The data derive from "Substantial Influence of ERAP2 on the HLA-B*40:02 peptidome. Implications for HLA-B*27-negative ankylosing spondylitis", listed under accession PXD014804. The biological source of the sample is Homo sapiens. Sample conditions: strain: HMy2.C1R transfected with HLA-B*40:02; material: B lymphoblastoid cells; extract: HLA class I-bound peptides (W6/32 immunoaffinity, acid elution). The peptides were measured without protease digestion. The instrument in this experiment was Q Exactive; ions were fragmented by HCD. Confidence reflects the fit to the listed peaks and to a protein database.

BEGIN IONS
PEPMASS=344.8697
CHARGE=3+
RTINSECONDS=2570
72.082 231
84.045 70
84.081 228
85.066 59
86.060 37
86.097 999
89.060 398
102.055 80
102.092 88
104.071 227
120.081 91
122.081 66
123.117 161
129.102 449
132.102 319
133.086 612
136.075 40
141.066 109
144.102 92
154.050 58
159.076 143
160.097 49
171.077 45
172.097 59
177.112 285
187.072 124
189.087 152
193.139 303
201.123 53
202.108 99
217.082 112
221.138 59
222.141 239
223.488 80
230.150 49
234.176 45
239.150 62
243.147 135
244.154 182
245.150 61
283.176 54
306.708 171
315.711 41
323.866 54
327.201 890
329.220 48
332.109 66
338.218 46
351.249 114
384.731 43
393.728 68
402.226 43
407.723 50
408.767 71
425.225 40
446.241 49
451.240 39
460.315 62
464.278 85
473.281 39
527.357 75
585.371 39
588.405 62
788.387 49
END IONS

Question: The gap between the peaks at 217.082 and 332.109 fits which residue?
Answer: Gap 115.027: aspartate (D), residue mass 115.027.

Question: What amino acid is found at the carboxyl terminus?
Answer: Leucine or isoleucine (L/I)

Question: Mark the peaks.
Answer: 132.102 = y1 +L, 460.315 = y4 +TKV, 588.405 = y5 +K, 351.249 = y6++ +L, 408.767 = y7++ +D, 473.281 = y8++ +E, 217.082 = b2 +SE, 332.109 = b3 +D, 464.278 = y8-H2O++, 189.087 = a2, 329.220 = TKV internal, 72.082 = V immonium, 84.045 = E-H2O immonium, 84.081 = K-NH3 immonium, 86.097 = L/I immonium, 102.055 = E immonium

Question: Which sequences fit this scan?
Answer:
#1 SEDLKTKVL 99%

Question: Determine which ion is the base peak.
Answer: m/z 86.097 corresponds to L/I immonium, i.e. the immonium ion of leucine or isoleucine.

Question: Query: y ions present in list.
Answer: y1, y4, y5, y6, y7 and y8.